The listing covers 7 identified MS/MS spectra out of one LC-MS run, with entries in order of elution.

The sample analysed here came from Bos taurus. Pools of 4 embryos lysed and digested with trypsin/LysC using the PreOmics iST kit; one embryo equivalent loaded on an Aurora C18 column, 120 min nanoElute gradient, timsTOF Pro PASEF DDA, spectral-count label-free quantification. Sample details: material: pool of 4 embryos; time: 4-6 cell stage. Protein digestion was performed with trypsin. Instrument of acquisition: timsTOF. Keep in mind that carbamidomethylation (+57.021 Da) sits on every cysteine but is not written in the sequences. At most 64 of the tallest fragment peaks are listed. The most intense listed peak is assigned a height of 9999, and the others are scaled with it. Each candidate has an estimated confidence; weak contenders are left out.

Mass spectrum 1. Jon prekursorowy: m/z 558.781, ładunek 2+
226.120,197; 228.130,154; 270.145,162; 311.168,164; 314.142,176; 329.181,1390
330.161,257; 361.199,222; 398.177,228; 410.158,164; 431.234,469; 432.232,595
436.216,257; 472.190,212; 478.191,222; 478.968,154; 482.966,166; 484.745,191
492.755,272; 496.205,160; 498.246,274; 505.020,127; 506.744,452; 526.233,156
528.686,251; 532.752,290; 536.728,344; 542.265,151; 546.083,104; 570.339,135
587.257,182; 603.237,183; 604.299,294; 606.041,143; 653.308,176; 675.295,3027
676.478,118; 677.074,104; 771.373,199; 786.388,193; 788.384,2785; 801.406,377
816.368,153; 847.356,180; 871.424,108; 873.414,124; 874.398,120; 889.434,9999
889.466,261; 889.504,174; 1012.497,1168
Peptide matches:
#1 NITLDEAGQR (90%)
Molecular formula: C45H77N15O18 | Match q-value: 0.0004
Interpreted peaks: 311.168 = b3-H2O | 329.181 = b3 | 330.161 = internal TLD | 431.234 = y4 | 436.216 = y8-H2O 2+ | 492.755 = y9-H2O 2+ | 542.265 = y5-H2O | 675.295 = y6 | 788.384 = y7 | 871.424 = y8-H2O | 889.434 = y8

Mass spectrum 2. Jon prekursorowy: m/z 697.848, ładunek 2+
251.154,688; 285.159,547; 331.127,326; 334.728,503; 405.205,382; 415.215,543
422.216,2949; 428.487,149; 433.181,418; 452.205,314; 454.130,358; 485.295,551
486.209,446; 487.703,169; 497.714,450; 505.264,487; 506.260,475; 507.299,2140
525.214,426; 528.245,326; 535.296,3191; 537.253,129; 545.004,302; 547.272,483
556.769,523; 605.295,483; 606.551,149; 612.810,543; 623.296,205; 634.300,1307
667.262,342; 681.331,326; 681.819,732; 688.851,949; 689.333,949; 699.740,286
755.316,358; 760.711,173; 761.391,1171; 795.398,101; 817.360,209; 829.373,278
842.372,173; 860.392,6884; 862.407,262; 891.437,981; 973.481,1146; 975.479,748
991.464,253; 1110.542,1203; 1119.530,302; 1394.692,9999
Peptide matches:
#1 NGLHLPEETQEK (99%)
Molecular formula: C59H95N17O22 | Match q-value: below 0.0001
Interpreted peaks: 285.159 = b3 | 422.216 = b4 | 505.264 = y4 | 507.299 = a5 | 535.296 = b5 | 547.272 = y9-NH3 2+ | 634.300 = y5 | 688.851 = precursor-H2O 2+ | 689.333 = precursor-NH3 2+ | 761.391 = b7 | 860.392 = y7 | 973.481 = y8 | 1110.542 = y9 | 1119.530 = b10 | 1394.692 = precursor

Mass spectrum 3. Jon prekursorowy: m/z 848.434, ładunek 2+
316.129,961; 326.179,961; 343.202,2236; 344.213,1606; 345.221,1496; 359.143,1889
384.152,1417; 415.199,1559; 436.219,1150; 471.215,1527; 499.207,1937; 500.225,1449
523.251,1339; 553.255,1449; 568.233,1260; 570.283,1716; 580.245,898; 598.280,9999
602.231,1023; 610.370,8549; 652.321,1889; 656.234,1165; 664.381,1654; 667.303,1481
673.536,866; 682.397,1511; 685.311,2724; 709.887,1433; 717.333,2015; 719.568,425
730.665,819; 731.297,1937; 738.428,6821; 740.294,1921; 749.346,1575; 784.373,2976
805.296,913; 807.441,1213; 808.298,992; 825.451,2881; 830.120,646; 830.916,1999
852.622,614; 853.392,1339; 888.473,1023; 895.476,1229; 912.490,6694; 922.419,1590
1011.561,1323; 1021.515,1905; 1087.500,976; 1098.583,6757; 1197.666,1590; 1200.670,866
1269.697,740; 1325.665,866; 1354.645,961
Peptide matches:
#1 GSDPAAVSVSSGAPGLPAR (90%)
Molecular formula: C71H118N22O26 | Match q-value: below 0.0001
Interpreted peaks: 326.179 = y3-NH3 | 343.202 = y3 | 471.215 = a6 | 499.207 = b6 | 570.283 = a7 | 598.280 = b7 | 610.370 = y6 | 664.381 = y7-NH3 | 667.303 = b8-H2O | 685.311 = b8 | 709.887 = y16-H2O 2+ | 738.428 = y8 | 784.373 = b9 | 807.441 = y9-H2O | 825.451 = y9 | 853.392 = b10-H2O | 895.476 = y10-NH3 | 912.490 = y10 | 1011.561 = y11 | 1098.583 = y12 | 1197.666 = y13

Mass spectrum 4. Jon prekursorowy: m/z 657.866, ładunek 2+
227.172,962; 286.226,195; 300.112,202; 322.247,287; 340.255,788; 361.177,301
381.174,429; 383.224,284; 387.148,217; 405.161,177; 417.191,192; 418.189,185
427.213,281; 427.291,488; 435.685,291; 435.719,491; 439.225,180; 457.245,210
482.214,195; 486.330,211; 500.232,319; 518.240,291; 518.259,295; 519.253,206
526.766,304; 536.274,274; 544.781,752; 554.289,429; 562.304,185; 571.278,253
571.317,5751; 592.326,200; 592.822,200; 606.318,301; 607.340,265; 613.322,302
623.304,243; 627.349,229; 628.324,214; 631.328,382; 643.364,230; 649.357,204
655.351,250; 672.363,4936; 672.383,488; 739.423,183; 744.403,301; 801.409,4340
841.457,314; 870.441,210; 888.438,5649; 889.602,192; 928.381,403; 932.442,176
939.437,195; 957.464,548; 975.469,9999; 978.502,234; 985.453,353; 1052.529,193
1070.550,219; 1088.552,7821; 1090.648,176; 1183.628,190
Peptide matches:
#1 LLLSSETPIEGR (99%)
Molecular formula: C57H99N15O20 | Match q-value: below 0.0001
Interpreted peaks: 227.172 = b2 | 322.247 = b3-H2O | 340.255 = b3 | 361.177 = y3 | 405.161 = internal SSET | 427.291 = b4 | 435.719 = y8-H2O 2+ | 457.245 = y4-NH3 | 536.274 = y10-NH3 2+ | 544.781 = y10 2+ | 554.289 = y5-NH3 | 571.317 = y5 | 592.326 = y11-H2O 2+ | 592.822 = y11-H2O 2+ isotope | 643.364 = b6 | 649.357 = precursor-NH3 2+ | 655.351 = y6-NH3 | 672.363 = y6 | 744.403 = b7 | 801.409 = y7 | 841.457 = b8 | 870.441 = y8-H2O | 888.438 = y8 | 957.464 = y9-H2O | 975.469 = y9 | 1070.550 = y10-H2O | 1088.552 = y10 | 1183.628 = y11-H2O

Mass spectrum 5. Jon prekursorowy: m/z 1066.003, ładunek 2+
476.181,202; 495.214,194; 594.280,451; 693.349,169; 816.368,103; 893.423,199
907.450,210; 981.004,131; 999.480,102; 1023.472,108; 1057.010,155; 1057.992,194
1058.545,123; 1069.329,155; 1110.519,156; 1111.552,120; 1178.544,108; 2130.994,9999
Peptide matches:
#1 DELHVVEAEAMNYEGSPIK (90%)
Molecular formula: C92H143N23O33S | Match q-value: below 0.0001
Interpreted peaks: 495.214 = b4 | 594.280 = b5 | 693.349 = b6 | 893.423 = b8 | 907.450 = y8 | 999.480 = y18-H2O 2+

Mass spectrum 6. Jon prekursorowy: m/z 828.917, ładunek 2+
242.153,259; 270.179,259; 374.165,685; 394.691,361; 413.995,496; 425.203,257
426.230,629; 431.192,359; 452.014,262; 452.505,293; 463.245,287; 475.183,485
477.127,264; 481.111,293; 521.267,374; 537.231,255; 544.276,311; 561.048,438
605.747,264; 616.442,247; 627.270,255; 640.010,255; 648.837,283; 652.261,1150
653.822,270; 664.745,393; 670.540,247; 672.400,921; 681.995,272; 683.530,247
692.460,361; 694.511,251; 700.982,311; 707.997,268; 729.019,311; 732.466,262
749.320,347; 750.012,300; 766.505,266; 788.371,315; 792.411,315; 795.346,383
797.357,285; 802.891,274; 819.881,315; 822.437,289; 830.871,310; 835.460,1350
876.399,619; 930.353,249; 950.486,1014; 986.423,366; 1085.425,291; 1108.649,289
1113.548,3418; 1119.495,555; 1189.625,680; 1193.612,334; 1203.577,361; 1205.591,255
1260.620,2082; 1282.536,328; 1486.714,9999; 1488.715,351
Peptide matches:
#1 GIPEFYDYDVALVR (90%)
Molecular formula: C78H113N17O23 | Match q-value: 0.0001
Interpreted peaks: 537.231 = internal PEFY | 544.276 = b5 | 652.261 = internal PEFYD | 672.400 = y6 | 835.460 = y7 | 950.486 = y8 | 1113.548 = y9 | 1260.620 = y10 | 1486.714 = y12

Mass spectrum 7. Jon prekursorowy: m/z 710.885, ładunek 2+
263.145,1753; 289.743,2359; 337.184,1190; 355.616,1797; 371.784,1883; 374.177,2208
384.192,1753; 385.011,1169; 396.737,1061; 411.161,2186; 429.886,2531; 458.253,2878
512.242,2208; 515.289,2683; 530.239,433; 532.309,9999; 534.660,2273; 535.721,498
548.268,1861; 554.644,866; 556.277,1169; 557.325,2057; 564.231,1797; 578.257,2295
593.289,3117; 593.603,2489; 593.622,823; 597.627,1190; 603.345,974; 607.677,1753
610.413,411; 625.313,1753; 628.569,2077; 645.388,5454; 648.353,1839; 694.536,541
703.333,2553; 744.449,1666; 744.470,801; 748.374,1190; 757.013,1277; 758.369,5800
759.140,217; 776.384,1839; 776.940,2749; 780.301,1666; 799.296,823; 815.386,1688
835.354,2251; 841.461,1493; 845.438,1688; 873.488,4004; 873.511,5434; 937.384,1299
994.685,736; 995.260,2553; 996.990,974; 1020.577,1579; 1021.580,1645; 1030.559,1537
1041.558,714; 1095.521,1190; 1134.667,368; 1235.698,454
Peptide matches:
#1 EGTLFEVLGNLTK (90%)
Molecular formula: C64H105N15O21 | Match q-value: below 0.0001
Interpreted peaks: 458.253 = y4-NH3 | 515.289 = y5-NH3 | 532.309 = y5 | 548.268 = b5 | 645.388 = y6 | 744.470 = y7 | 758.369 = b7-H2O | 776.384 = b7 | 873.511 = y8 | 1020.577 = y9 | 1021.580 = y9 isotope